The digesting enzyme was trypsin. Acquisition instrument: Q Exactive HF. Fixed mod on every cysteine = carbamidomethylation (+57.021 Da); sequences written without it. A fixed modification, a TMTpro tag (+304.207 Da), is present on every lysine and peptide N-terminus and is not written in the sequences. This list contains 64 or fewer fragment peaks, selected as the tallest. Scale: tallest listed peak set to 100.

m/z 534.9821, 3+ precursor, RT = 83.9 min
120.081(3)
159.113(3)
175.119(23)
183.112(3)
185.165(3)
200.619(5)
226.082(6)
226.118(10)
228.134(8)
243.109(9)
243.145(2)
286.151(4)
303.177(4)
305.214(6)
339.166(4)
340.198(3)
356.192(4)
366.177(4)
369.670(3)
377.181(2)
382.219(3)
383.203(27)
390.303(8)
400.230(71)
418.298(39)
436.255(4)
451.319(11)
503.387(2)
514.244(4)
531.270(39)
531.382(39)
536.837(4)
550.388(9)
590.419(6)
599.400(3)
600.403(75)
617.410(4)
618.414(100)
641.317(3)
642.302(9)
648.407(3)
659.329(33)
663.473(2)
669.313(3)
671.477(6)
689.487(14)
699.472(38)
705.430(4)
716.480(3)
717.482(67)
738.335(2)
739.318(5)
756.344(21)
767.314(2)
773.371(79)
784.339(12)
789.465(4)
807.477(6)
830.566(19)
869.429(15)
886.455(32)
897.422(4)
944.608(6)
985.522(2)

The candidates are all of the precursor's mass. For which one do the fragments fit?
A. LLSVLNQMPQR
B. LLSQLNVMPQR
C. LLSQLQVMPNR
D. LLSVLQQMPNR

A. In terms of matched b and y ions, the counts are 15 for A, 9 for B, 5 for C and 9 for D.

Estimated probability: 0.99
Explained peaks:
y1	175.12
y2	303.18
y3	400.23
y3²⁺	200.62
y4	531.27
y5	659.33
y6	773.37
y7	886.46
y8	985.52
b1	418.30
b2	531.38
b3	618.41
b4	717.48
b5	830.57
b6	944.61
y2-NH3	286.15
y3-H2O	382.22
y3-NH3	383.20
y4-NH3	514.24
y5-NH3	642.30
y6-NH3	756.34
y7-NH3	869.43
b3-H2O	600.40
b4-H2O	699.47
a1	390.30
a2	503.39
a3	590.42
a4	689.49
internal PQ	226.12
internal LN	228.13
internal NQ	243.11
internal LNQ	356.19
whole tag	305.21